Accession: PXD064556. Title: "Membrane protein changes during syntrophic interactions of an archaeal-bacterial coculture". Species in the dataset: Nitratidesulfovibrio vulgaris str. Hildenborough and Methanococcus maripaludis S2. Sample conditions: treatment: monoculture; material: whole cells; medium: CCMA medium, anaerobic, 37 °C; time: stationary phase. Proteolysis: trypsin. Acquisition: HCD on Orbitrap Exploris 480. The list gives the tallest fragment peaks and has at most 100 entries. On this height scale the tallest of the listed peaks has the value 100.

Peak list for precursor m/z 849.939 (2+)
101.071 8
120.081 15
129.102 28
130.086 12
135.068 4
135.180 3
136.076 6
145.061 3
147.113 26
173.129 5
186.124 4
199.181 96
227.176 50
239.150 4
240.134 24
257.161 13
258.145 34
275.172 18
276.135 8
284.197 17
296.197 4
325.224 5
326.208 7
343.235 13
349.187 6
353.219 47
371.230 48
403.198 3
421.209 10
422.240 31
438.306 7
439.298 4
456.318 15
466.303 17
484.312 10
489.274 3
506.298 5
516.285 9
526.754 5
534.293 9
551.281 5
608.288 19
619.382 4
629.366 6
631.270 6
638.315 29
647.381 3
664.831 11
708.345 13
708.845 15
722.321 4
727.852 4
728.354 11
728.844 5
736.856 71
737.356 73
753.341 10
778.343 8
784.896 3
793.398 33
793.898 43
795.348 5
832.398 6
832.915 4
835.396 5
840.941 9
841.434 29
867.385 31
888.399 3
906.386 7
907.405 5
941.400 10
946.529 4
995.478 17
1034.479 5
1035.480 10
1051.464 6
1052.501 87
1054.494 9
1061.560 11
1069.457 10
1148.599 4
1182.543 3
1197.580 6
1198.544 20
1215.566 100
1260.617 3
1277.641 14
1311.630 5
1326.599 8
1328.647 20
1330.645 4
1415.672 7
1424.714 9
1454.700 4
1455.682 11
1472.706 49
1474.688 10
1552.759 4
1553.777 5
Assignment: IIGSIYGKNDSEFQK (near certain, 99%)
Formula: C76H119N19O25 | Calculated mass: 1697.8625 Da | Intensity explained: 84% | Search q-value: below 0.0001 | Source protein: Dihydroorotate dehydrogenase (pyrD, Q6M033) | Location: 97-111 | Measured neutral mass: 1697.863 Da
Assigned peaks: {"imm. Q": 101.07, "imm. F": 120.08, "y1-18": 129.10, "y1-17": 130.09, "imm. Y": 136.08, "internal GS": 145.06, "y1": 147.11, "internal GK": 186.12, "a2": 199.18, "b2": 227.18, "y2-18": 257.16, "y2-17": 258.15, "y2": 275.17, "internal FQ": 276.14, "b3": 284.20, "a4": 343.24, "internal YGK": 349.19, "b4-18": 353.22, "b4": 371.23, "internal GSIY": 421.21, "y3": 422.24, "a5": 456.32, "b5-18": 466.30, "b5": 484.31, "y9^2": 526.75, "y4": 551.28, "y10^2": 608.29, "a6": 619.38, "b6-18": 629.37, "y5": 638.32, "b6": 647.38, "y11^2": 664.83, "y12^2": 708.35, "y12^2+i": 708.85, "y13-18^2": 727.85, "y13^2": 736.86, "y13^2+i": 737.36, "y6": 753.34, "y14^2": 793.40, "y14^2+i": 793.90, "p-18^2": 840.94, "p-17^2": 841.43, "y7": 867.39, "b9": 946.53, "y8": 995.48, "y9-17": 1035.48, "y9": 1052.50, "b10": 1061.56, "b11": 1148.60, "y10-17": 1198.54, "y10": 1215.57, "b12-17": 1260.62, "b12": 1277.64, "y11-17": 1311.63, "y11": 1328.65, "y12": 1415.67, "b13": 1424.71, "y13-18": 1454.70, "y13-17": 1455.68, "y13": 1472.71, "b14": 1552.76}